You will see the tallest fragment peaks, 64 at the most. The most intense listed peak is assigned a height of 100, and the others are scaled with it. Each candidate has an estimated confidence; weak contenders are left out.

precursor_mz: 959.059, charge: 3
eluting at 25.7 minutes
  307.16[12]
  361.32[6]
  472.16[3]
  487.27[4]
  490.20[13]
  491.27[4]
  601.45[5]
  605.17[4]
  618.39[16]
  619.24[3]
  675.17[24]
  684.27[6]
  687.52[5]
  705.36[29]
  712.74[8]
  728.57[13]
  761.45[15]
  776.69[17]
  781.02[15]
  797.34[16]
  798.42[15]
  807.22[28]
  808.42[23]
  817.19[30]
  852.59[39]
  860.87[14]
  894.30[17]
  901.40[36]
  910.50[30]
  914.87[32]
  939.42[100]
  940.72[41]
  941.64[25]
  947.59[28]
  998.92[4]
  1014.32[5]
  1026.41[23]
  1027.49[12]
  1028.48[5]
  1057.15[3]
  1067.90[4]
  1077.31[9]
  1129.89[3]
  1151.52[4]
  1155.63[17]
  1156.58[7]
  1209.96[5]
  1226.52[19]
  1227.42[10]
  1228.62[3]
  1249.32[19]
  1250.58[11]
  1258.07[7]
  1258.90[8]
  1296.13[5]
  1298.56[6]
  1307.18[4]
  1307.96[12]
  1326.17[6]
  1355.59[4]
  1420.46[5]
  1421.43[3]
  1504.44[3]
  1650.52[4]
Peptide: (tmt)-AADS(ph)QNS(ph)GEGNTGAAESSFSQEVSR
Confidence in the match: 0.99
Modified residues: a TMT 6/10/11-plex tag on the N-terminus, phosphorylation on S4 and phosphorylation on S7
Theoretical neutral mass: 2874.1545 Da
Intensity explained: 48%
Bonds covered: 14 of 24
From protein: Nucleoprotein TPR (TPR, P12270)
Species: Homo sapiens
Residues the ladder does not order: A1-D3, S4-E9, G10-N11, G13-A14, S24-R25
Explained peaks:
361.32 → y3
472.16 → y4-H2O
487.27 → b3
490.20 → y4
491.27 → y4 iso1
618.39 → y5
619.24 → y5 iso1
684.27 → b5-H3PO4
705.36 → y6
712.74 → b12-H3PO4^2+
728.57 → y14^2+
761.45 → b12^2+
781.02 → b13-H2O^2+
852.59 → y7
860.87 → b15^2+
939.42 → y8
1026.41 → y9
1027.49 → y9 iso1
1151.52 → b9-H3PO4
1155.63 → y10
1156.58 → y10 iso1
1226.52 → y11
1227.42 → y11 iso1
1249.32 → b9
1258.07 → b22^2+
1298.56 → b23-H2O^2+
1307.96 → b23^2+
1420.46 → b11
1421.43 → b11 iso1
1504.44 → b12-NH3

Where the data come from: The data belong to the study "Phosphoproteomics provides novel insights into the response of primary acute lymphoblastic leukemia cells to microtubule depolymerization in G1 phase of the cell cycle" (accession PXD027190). Taxonomy: Homo sapiens. The sample: strain: ALL-5 primary acute lymphoblastic leukemia cells; material: cells (G1 phase, elutriated); health: acute lymphoblastic leukemia; medium: Iscove's Modified Dulbecco's Medium with supplements; extract: phosphopeptide enriched (TiO2 and Fe-NTA). Proteolysis: trypsin. The experiment used Orbitrap Fusion Lumos as its mass spectrometer. Fragments were measured at unit resolution, so match them within 0.5 m/z.